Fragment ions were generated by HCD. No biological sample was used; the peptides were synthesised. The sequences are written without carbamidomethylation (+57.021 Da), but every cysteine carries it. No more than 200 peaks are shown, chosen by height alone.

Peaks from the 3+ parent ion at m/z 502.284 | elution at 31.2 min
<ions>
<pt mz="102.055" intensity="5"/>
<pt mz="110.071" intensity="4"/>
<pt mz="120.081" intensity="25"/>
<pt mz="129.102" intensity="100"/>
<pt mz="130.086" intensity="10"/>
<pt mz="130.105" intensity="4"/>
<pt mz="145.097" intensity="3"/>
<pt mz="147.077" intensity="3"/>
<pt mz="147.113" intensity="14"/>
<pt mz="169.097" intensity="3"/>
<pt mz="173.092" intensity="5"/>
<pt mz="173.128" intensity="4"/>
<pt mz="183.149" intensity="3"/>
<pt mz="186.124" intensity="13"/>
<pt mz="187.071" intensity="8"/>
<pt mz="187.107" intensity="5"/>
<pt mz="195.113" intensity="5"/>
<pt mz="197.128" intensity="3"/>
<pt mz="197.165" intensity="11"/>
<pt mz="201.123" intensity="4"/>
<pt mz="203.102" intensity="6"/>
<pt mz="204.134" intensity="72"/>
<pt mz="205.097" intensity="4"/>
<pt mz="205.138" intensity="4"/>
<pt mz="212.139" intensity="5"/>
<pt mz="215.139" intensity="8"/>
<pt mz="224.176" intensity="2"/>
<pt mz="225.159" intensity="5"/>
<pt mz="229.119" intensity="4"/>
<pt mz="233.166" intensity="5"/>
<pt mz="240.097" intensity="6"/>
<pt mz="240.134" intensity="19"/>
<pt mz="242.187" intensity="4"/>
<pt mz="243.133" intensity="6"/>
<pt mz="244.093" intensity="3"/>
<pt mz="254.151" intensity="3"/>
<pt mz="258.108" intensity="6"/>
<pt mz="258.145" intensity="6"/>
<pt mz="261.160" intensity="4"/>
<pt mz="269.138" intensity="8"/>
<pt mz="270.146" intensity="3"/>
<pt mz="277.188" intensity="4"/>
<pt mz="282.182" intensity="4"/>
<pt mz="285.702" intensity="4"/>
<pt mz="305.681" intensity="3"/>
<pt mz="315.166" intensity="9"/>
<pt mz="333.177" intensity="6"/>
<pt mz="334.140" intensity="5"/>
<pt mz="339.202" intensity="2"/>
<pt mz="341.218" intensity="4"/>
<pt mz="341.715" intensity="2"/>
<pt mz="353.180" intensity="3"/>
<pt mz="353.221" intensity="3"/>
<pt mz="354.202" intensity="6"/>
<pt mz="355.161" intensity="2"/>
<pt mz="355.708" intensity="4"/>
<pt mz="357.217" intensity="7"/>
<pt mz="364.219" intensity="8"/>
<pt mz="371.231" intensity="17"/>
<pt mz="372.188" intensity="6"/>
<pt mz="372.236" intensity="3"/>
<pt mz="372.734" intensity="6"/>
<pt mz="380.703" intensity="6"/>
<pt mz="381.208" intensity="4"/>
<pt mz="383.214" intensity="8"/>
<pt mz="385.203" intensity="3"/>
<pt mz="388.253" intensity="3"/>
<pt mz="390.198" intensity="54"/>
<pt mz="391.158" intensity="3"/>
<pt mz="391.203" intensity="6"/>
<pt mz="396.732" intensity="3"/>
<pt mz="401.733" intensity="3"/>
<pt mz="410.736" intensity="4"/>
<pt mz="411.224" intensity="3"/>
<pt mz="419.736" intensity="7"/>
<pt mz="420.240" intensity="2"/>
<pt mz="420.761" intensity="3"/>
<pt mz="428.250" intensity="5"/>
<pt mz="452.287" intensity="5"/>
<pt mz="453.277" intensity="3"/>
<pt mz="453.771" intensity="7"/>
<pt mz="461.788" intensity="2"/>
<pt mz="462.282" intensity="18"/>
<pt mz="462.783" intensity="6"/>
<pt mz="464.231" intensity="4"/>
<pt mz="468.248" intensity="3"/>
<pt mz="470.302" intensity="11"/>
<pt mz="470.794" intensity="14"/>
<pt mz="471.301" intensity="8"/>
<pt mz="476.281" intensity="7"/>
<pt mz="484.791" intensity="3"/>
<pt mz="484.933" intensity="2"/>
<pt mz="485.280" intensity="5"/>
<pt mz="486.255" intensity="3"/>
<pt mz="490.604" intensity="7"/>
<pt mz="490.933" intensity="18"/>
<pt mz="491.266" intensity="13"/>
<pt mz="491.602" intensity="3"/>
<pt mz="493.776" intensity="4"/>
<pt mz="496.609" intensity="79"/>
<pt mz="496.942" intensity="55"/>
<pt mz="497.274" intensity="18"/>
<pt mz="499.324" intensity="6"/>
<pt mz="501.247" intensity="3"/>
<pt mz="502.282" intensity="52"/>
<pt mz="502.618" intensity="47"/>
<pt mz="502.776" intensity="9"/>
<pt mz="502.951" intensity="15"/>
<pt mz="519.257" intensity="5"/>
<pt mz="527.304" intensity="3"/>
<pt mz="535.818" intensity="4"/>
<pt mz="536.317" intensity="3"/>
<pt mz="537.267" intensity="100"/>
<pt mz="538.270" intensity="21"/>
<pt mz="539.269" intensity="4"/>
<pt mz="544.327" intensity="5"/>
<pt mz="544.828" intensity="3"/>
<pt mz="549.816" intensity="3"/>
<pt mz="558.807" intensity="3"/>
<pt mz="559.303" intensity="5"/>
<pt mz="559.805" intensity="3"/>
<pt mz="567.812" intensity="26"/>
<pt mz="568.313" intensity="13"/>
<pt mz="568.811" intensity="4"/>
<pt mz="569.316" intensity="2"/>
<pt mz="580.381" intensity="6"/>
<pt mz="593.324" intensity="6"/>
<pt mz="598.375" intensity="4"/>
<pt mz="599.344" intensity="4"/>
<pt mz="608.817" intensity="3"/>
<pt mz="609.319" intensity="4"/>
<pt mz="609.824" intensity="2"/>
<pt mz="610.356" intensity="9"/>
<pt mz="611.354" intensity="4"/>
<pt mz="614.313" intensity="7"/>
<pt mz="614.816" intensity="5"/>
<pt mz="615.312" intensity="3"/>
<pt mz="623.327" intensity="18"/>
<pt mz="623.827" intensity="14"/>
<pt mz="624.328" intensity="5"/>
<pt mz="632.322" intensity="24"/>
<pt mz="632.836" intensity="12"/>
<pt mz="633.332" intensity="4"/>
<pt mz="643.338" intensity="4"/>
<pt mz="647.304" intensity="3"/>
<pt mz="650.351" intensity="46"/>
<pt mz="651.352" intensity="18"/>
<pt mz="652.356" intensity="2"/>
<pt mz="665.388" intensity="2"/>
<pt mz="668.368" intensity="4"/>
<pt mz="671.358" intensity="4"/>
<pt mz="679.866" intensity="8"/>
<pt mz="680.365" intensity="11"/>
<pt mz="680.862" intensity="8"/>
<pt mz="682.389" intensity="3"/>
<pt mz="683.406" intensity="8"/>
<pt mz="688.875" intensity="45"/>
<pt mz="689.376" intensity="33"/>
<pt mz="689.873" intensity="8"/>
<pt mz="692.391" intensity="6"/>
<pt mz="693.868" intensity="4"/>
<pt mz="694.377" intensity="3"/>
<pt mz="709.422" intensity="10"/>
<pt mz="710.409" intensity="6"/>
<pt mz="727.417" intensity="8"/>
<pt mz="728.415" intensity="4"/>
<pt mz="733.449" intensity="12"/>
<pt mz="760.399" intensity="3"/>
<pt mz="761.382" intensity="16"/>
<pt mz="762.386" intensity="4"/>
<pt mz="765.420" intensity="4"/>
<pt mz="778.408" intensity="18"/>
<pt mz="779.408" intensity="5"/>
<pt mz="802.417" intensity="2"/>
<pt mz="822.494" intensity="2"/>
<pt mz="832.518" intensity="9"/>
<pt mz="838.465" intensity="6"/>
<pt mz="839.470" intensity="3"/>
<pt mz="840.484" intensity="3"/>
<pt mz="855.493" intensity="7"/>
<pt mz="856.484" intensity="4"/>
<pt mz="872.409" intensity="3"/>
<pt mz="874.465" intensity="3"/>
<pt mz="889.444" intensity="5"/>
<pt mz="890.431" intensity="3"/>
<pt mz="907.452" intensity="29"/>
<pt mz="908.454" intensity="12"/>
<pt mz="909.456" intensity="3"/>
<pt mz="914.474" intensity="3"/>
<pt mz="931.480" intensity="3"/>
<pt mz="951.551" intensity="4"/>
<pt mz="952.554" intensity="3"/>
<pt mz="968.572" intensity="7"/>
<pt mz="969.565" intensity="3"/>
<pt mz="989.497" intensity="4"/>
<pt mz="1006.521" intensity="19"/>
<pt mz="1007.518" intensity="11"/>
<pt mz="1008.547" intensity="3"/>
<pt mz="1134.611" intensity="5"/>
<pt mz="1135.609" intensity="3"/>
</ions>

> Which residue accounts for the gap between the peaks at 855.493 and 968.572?
The gap equals 113.079 and corresponds to leucine or isoleucine (L/I), which has a residue mass of 113.084.

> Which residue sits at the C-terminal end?
Lysine, written K.

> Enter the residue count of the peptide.
The peptide is 13 residues long.

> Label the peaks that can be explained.
y1 +K = 147.113, y2 +G = 204.134, y3 +E = 333.177, y4 +G = 390.198, y5 +F = 537.267, y5^2+ = 269.138, y6 +L = 650.351, y7 +Q = 778.408, y8 +E = 907.452, y9 +V = 1006.521, y10 +K = 1134.611, y10^2+ = 567.812, y12^2+ +LE = 688.875, b2 +KL = 242.187, b3 +E = 371.231, b4 +K = 499.324, b6^2+ +VE = 364.219, b7 +Q = 855.493, b7^2+ = 428.250, b8 +L = 968.572, b8^2+ = 484.791, b12^2+ = 679.866, y1-H2O = 129.102, y1-NH3 = 130.086, y2-H2O = 186.124, y2-NH3 = 187.107, y3-H2O = 315.166, y4-H2O = 372.188, y5-H2O = 519.257, y7-H2O = 760.399, y7-NH3 = 761.382, y7-H2O^2+ = 380.703, y8-H2O = 889.444, y8-NH3 = 890.431, y9-NH3 = 989.497, y10-H2O^2+ = 558.807, y10-NH3^2+ = 559.303, y11-H2O^2+ = 623.327, y12-NH3^2+ = 680.365, b2-H2O = 224.176, b2-NH3 = 225.159, b3-H2O = 353.221, b3-NH3 = 354.202, b5-H2O = 580.381, b6-H2O = 709.422, b6-NH3 = 710.409, b6-NH3^2+ = 355.708, b7-NH3 = 838.465, b7-NH3^2+ = 419.736, b8-NH3 = 951.551, b8-NH3^2+ = 476.281, b9-NH3^2+ = 549.816, b12-NH3^2+ = 671.358, prec-NH3^3+ = 496.609, prec^3+ = 502.282, int(GE) = 187.071, int(VE-CO) = 201.123, int(FG) = 205.097, int(LE-CO) = 215.139, int(VE) = 229.119, int(LF-CO) = 233.166, int(EQ-H2O) = 240.097, int(EK-H2O) = 240.134, int(LE) = 243.133, int(GEG) = 244.093, int(EQ) = 258.108, int(EK) = 258.145, int(LF) = 261.160, int(FGE) = 334.140, int(EKVE) = 486.255, E immonium = 102.055, F immonium = 120.081, y1-H2O isotope = 130.105, y2 isotope = 205.138, b3 isotope = 372.236, y4 isotope = 391.203, b7-NH3^2+ isotope = 420.240, prec-NH3^3+ isotope = 496.942, prec-NH3^3+ 2nd isotope = 497.274, prec^3+ isotope = 502.618, prec^3+ 2nd isotope = 502.951, y5 isotope = 538.270, y5 2nd isotope = 539.269, y10-NH3^2+ isotope = 559.805, y10^2+ isotope = 568.313, y10^2+ 2nd isotope = 568.811, y10^2+ 3rd isotope = 569.316, y11-H2O^2+ isotope = 623.827, y11-H2O^2+ 2nd isotope = 624.328, y6 isotope = 651.352, y6 2nd isotope = 652.356, y12-NH3^2+ isotope = 680.862, y12^2+ isotope = 689.376, y12^2+ 2nd isotope = 689.873, y7-NH3 isotope = 762.386, y7 isotope = 779.408, b7-NH3 isotope = 839.470, y8 isotope = 908.454, y8 2nd isotope = 909.456, b8-NH3 isotope = 952.554, y9 isotope = 1007.518, y10 isotope = 1135.609

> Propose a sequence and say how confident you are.
KLEKVEQLFGEGK
ID confidence: 99%
Also possible: n/a

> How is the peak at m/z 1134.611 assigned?
The peak at m/z 1134.611 is y10: the last 10 residues (KVEQLFGEGK), charge 1+.

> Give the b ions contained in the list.
b2, b3, b4, b6, b7, b8 and b12.

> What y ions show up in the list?
y1, y2, y3, y4, y5, y6, y7, y8, y9, y10 and y12.